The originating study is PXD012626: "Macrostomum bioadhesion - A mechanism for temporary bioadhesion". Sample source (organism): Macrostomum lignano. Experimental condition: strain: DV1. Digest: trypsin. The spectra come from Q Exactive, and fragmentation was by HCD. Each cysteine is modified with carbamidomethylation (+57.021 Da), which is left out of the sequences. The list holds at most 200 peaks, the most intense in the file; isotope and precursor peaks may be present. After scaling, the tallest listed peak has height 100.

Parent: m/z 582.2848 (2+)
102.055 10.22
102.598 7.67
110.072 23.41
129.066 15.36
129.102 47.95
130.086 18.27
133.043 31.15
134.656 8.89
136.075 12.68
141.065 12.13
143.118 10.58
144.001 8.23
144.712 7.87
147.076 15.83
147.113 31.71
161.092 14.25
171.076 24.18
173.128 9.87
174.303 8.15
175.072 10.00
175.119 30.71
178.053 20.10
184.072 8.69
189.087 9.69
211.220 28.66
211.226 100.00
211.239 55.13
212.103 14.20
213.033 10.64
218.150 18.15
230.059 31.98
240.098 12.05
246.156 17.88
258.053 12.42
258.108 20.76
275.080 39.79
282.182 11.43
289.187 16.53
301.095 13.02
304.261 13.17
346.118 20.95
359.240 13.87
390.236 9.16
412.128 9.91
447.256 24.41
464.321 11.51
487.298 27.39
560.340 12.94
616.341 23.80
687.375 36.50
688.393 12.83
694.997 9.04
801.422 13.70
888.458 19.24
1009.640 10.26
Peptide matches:
  SSTSNAEQLAR | firm
PTMs: none; Error: -2.4 ppm; Intensity explained: 22%; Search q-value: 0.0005; Observed mass: 1162.555 Da; Order not shown by the fragments: none
Assigned peaks: 102.06 -> imm(E), 147.08 -> a2, 175.07 -> b2, 175.12 -> y1, 246.16 -> y2, 258.11 -> b3-H2O, 359.24 -> y3, 487.30 -> y4, 616.34 -> y5, 687.38 -> y6, 801.42 -> y7, 888.46 -> y8